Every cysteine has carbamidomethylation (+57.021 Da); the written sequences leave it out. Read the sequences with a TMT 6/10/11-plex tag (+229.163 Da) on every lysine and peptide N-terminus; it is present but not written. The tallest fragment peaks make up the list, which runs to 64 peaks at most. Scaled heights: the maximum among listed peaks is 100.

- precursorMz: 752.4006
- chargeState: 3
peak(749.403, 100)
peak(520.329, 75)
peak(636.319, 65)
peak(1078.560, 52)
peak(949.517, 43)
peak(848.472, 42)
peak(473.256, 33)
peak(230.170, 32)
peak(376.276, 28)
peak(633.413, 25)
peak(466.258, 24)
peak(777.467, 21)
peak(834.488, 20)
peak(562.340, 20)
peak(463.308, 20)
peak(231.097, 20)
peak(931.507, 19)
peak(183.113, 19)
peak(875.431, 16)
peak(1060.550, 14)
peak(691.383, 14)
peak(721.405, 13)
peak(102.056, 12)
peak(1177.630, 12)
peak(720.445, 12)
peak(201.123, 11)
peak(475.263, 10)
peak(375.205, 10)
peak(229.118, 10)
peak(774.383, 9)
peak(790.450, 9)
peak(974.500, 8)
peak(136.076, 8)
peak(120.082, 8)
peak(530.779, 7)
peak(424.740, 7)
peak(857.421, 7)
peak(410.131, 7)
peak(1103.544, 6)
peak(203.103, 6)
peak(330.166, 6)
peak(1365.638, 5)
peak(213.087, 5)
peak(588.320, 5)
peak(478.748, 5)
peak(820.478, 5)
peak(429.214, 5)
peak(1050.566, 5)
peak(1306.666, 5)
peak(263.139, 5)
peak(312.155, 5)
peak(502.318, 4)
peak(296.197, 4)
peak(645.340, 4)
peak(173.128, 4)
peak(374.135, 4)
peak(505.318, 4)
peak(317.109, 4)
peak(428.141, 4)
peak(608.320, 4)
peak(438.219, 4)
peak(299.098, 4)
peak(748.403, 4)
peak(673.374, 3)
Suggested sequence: GADYLVTEVENGGSLGSK picked at isotope +1, 0.85; none of these, 0.15
Chemical formula: C92[13C]8H162N22[15N]2O34; Cleavages seen: 15 of 17; Stretches of unproven order: G1-D3
Ions assigned:
  102.056 immonium E
  136.076 immonium Y
  173.128 internal VT-CO
  183.113 internal VT-H2O
  201.123 internal VT
  203.103 internal TE-CO
  213.087 internal TE-H2O
  229.118 internal EV
  230.170 intact tag
  231.097 internal TE
  312.155 internal VTE-H2O
  330.166 internal VTE
  376.276 y1
  463.308 y2
  466.258 y8-NH3^2
  473.256 b3
  502.318 y3-H2O
  520.329 y3
  530.779 y9-NH3^2
  608.320 a4
  633.413 y4
  636.319 b4
  720.445 y5
  721.405 a5
  749.403 b5
  777.467 y6
  820.478 a6
  834.488 y7
  848.472 b6
  931.507 b7-H2O
  949.517 b7
  1050.566 a8
  1060.550 b8-H2O
  1078.560 b8
  1177.630 b9
  1306.666 b10

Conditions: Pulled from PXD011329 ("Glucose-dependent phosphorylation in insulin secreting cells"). Organism(s): Rattus norvegicus. enzyme=trypsin. Measured on LTQ Orbitrap Elite.